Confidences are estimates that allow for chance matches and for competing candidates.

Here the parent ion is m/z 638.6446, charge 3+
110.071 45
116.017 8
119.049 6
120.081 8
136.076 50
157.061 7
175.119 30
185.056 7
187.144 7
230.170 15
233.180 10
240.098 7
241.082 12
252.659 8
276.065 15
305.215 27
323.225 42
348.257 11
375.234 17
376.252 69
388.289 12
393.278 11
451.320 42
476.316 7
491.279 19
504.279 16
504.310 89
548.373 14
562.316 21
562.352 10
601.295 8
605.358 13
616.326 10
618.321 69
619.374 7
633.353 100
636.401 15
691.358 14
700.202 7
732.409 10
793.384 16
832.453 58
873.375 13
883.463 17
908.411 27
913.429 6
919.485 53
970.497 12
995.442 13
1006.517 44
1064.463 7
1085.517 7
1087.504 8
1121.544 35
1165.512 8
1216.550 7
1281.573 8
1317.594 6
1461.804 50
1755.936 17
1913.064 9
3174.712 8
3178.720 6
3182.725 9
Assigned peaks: y1 = 175.119, y3 = 375.234, y4 = 504.279, y5 = 618.321, y7 = 832.453, y8 = 919.485, y9 = 1006.517, y10 = 1121.544, y11 = 1281.573, b1 = 376.252, b2 = 504.310, b3 = 633.353, b4 = 793.384, b5 = 908.411, b6 = 995.442, y5-NH3 = 601.295, b3-NH3 = 616.326, b7-H2O = 1064.463, b8-H2O = 1165.512, a1 = 348.257, a2 = 476.316, a3 = 605.358, int C(cam)D = 276.065, tag ion = 305.215
Assignment: (tmtpro)-AQEC(cam)DSSTLNESIR - very strong
Precursor mass error: -0.1 ppm | Share of listed intensity explained: 56% | Bonds covered: 11 of 13 | From protein: Protein YIPF6 (Yipf6, Q4QQU5) | Protein positions: 46-59

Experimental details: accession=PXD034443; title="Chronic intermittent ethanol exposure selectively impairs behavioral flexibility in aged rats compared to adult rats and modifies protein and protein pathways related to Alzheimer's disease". Sample source (organism): Rattus norvegicus. Sample details: material: hippocampus; time: aged (70 weeks old at start); tmt mix: ethanol gavage and water gavage rats; fraction: 6. The digesting enzyme was trypsin. Note that the instrument was Q Exactive HF.